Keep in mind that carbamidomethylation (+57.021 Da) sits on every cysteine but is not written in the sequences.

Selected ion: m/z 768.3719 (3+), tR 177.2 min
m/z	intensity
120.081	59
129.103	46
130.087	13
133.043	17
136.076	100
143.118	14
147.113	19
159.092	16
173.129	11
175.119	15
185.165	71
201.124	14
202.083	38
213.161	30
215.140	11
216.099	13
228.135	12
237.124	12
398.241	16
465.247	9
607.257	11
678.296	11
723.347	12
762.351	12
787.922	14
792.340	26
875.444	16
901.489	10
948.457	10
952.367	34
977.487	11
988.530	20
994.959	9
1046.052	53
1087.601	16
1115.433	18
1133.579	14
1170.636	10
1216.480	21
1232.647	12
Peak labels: y1 at 147.113, y5 at 607.257, y6 at 678.296, y7 at 792.340, y8 at 952.367, y9 at 1115.433, y10 at 1216.480, y16^2 at 994.959, b2 at 202.083, b6 at 762.351, b7 at 875.444, b8 at 988.530, b9 at 1087.601, y1-H2O at 129.103, y1-NH3 at 130.087, b10-H2O at 1170.636, int. VT-CO at 173.129, int. LV-CO at 185.165, int. VT at 201.124, int. LV at 213.161, int. NI at 228.135, F immonium at 120.081, C(cam) immonium at 133.043, Y immonium at 136.076
Peptide: SNIFYHLLVTYCNADETDK
Confidence: very high, 99%
Alternative assignments: none close
Modifications: only the fixed ones | Mass error: +15.7 ppm | Intensity explained: 72% | Backbone bonds with an ion: 12 of 18 | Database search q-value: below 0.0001 | Neutral mass: 2302.094 Da

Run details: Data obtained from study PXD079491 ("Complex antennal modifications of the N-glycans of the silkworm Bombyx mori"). Sample species: Bombyx mori. The study characterises the N-glycome and N-glycoproteome of the silkworm Bombyx mori larvae and pupae, including virus-susceptible and virus-resistant strains, and finds glucuronylated and phosphorylcholine-modified glycans. The deposited run is a HILIC-enriched tryptic glycopeptide sample used to identify which proteins carry these glycans. Sample conditions: extract: HILIC glycopeptide enrichment, trypsin in-solution digest. Proteolysis: trypsin. Which instrument and fragmentation? Q Exactive HF and HCD.